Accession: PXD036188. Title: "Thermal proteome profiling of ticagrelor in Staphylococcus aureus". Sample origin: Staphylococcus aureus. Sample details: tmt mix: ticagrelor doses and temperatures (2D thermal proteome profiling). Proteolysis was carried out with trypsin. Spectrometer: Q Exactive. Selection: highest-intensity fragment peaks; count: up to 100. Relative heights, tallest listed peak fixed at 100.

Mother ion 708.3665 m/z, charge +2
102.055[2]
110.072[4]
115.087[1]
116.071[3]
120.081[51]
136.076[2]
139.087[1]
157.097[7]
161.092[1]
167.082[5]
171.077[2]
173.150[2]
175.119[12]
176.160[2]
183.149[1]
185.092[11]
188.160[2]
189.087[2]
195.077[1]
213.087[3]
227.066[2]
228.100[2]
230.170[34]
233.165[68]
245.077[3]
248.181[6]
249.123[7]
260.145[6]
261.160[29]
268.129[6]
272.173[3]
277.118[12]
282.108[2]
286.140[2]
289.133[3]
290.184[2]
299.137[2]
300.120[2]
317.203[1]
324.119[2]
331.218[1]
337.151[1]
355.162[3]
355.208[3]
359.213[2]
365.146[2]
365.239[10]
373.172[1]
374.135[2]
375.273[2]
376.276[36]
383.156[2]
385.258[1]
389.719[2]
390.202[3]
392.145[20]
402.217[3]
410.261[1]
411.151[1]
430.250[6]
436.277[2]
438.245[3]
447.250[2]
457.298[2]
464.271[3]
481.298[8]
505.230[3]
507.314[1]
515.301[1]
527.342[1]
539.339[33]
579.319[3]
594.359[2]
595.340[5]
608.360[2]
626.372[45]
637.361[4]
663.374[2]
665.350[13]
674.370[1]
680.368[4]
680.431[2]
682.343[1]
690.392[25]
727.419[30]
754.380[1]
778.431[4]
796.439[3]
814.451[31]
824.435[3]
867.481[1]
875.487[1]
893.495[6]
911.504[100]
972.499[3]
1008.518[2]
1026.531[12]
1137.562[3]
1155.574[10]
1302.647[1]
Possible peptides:
1) IFEDPSTSYK(tmt) 99%
Molecular formula: C62[13C]4H99N12[15N]O21
Explained intensity: 75%
Backbone bonds with an ion: 9 of 9
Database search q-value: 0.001
Protein match: Guanylate kinase (gmk, P65219)
Protein positions: 26-35
Protein's organism: Staphylococcus aureus
Residues whose order the peaks leave open: none
Assigned peaks: 911.504 -> y(6), 233.165 -> a(2), 120.081 -> immonium F, 626.372 -> y(3), 376.276 -> y(1), 230.170 -> intact tag, 539.339 -> y(2), 814.451 -> y(5), 727.419 -> y(4), 261.160 -> b(2), 392.145 -> int(FED), 1026.531 -> y(7), 277.118 -> int(FE), 185.092 -> int(PS), 1155.574 -> y(8), 249.123 -> int(FE-CO), 157.097 -> int(PS-CO), 268.129 -> int(PST-H2O), 893.495 -> y(6)-H2O, 167.082 -> int(PS-H2O), 245.077 -> int(ED), 505.230 -> b(4), 390.202 -> b(3), 796.439 -> y(5)-H2O, 213.087 -> int(DP), 1137.562 -> y(8)-H2O, 300.120 -> int(DPS), 171.077 -> int(ST-H2O), 102.055 -> immonium E, 227.066 -> int(ED-H2O), 282.108 -> int(DPS-H2O), 608.360 -> y(3)-H2O, 286.140 -> int(PST), 136.076 -> immonium Y, 374.135 -> int(FED-H2O), 447.250 -> y(6)-H2O++, 1008.518 -> y(7)-H2O, 189.087 -> int(ST), 373.172 -> int(PSTS), 1302.647 -> y(9), 161.092 -> int(ST-CO)